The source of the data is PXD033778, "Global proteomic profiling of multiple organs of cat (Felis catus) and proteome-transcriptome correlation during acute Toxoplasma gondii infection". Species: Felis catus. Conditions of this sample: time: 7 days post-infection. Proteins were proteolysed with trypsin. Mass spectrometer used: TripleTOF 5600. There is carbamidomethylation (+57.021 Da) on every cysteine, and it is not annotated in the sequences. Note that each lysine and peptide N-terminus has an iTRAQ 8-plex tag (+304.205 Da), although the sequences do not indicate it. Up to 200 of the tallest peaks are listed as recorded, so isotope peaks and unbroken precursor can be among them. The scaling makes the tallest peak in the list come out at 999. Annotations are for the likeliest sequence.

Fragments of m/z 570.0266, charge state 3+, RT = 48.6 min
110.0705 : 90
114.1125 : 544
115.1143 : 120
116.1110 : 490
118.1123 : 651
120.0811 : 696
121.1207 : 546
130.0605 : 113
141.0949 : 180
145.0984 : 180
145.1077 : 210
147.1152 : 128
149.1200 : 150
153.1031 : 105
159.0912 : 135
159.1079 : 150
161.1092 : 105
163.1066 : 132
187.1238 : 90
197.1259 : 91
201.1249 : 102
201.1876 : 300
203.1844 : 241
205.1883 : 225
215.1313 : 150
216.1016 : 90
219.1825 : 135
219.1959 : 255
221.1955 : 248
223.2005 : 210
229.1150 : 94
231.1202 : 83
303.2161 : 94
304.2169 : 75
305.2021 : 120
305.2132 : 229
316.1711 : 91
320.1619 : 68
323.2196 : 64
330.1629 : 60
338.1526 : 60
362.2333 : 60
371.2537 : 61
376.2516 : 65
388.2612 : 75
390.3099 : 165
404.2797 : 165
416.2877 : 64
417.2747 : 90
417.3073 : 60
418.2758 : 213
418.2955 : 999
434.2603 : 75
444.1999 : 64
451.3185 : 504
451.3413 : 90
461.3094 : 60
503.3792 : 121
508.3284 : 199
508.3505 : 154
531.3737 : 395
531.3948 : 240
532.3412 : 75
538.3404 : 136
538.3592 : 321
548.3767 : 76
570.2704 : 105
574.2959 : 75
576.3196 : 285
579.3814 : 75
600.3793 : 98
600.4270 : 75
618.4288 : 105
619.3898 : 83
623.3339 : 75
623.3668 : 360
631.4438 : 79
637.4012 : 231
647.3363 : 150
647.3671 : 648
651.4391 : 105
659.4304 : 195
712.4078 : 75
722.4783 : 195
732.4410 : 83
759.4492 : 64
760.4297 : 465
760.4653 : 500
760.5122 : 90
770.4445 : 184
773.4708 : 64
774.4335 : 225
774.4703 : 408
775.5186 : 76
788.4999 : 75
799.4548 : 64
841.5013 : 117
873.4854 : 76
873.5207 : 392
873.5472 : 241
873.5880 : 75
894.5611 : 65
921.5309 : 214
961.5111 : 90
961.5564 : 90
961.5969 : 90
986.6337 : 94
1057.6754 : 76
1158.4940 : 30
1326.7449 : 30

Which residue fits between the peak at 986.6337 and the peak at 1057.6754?
That is a gap of 71.0417, so it matches alanine (A) (residue mass 71.0371).

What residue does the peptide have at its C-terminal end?
Lysine (K).

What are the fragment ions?
114.1125 reporter ion, 115.1143 reporter ion, 116.1110 reporter ion, 118.1123 reporter ion, 121.1207 reporter ion, 404.2797 b1, 418.2758 y5^2, 451.3185 y1, 461.3094 b2, 531.3737 y7^2, 538.3592 y2, 576.3196 b3, 647.3671 b4, 651.4391 y3, 722.4783 y4, 760.4653 b5, 873.5472 b6, 986.6337 b7, 1057.6754 b8

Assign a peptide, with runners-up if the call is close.
VGDALLLAISK [confident]

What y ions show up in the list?
y1, y2, y3, y4, y5 and y7.

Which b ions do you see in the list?
b1, b2, b3, b4, b5, b6, b7 and b8.

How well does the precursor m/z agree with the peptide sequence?
A theoretical m/z of 570.0325 puts the error at -10.3 ppm.